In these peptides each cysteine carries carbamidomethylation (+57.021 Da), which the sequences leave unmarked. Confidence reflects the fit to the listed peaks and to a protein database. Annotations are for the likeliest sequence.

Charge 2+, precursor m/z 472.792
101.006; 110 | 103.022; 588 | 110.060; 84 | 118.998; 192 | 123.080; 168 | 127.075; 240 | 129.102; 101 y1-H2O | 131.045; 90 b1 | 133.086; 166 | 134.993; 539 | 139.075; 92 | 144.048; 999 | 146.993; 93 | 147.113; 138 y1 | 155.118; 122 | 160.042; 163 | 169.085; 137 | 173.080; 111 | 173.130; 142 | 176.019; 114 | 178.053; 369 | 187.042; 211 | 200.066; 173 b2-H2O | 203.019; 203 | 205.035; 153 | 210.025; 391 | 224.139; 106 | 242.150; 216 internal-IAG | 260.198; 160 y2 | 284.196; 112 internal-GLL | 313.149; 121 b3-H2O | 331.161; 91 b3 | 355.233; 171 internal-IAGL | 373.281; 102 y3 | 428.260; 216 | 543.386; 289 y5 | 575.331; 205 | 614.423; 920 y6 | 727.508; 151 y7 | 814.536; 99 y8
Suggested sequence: [+43.0058]-SSIAGLLLK
Confidence: 0.85
Chemical formula: C42H77N11O13 | Share of listed intensity explained: 33% | Bonds covered: 7 of 8 | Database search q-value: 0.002 | Protein match: Plectin (PLEC, Q15149) | Protein's organism: Homo sapiens | Order not shown by the fragments: G5-L6

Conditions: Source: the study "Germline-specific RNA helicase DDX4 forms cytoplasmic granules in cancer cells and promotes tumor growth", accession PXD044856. This one is from Homo sapiens. Sample conditions: treatment: anti-DDX4 immunoprecipitation; extract: immunoprecipitate. Protein cleavage by trypsin. Fragmentation by HCD; spectra measured on LTQ Orbitrap Elite.